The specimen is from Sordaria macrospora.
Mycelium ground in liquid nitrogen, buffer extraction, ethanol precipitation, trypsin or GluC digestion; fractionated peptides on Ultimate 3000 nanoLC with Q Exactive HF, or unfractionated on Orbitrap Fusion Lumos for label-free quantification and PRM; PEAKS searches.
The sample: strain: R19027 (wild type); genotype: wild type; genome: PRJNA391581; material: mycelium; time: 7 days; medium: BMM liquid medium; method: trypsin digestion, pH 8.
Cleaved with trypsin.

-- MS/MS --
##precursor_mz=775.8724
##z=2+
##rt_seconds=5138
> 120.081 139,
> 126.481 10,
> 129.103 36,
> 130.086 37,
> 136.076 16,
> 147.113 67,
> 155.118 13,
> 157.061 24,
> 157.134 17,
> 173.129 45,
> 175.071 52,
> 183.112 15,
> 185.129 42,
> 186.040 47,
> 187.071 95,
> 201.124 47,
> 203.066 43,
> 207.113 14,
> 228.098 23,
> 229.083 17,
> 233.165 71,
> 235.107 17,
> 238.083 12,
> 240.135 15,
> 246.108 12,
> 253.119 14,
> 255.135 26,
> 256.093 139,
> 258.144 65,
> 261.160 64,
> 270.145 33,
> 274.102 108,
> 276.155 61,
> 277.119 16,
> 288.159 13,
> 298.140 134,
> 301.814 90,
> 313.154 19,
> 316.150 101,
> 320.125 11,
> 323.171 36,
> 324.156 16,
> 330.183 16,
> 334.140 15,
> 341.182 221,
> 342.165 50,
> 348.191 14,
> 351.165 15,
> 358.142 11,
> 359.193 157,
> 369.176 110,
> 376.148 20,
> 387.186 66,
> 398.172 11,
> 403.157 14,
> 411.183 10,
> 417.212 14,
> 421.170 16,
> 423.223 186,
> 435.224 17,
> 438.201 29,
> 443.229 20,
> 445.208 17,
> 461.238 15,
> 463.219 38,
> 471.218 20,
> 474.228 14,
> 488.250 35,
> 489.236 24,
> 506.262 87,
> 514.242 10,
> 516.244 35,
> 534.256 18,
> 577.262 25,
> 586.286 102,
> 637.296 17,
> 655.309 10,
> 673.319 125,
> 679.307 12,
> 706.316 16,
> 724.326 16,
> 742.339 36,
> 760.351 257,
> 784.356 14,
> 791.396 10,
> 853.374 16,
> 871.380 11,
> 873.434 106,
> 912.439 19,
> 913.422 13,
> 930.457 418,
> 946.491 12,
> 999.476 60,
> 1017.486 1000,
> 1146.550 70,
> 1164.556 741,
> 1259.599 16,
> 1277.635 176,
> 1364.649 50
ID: AN[+0.9840]SLFSGLSSYFEK (prob. 0.98)
PTMs: deamidation on N2; Calculated monoisotopic mass: 1549.7300 Da; Error: +0.1 ppm; Matched intensity: 81%; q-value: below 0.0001; Protein: RRM domain-containing protein (SMACR_00702, A0A8S8ZWS9); Species: Sordaria macrospora; Measured neutral mass: 1549.730 Da; Residues the ladder does not order: A1-N2
Identified fragments: y9 at 1017.49, y10 at 1164.56, y8 at 930.46, y6 at 760.35, y3 at 423.22, y11 at 1277.64, a4 at 359.19, b3-H2O at 256.09, F immonium at 120.08, internal-N[+0.9840]SL-H2O at 298.14, y5 at 673.32, b4-H2O at 369.18, b3 at 274.10, y7 at 873.43, y4 at 586.29, internal-N[+0.9840]SL at 316.15, b2 at 187.07, a5 at 506.26, internal-LF-CO at 233.17, y10-H2O at 1146.55, y1 at 147.11, b4 at 387.19, y2-H2O at 258.14, internal-LF at 261.16, y2 at 276.16, y9-H2O at 999.48, internal-SS at 175.07, internal-SL at 201.12, internal-SL-CO at 173.13, internal-N[+0.9840]S at 203.07, internal-N[+0.9840]SLF at 463.22, y1-NH3 at 130.09, y1-H2O at 129.10, y6-H2O at 742.34, b5-H2O at 516.24, internal-SS-H2O at 157.06, y8-H2O at 912.44, b5 at 534.26, internal-SLFS at 435.22, internal-FS at 235.11, internal-SLF-H2O at 330.18, internal-FE at 277.12, Y immonium at 136.08, internal-SL-H2O at 183.11, internal-SLF at 348.19, internal-FS-CO at 207.11, y8-NH3 at 913.42, a3 at 246.11, internal-SYF at 398.17, y5-H2O at 655.31, b8 at 791.40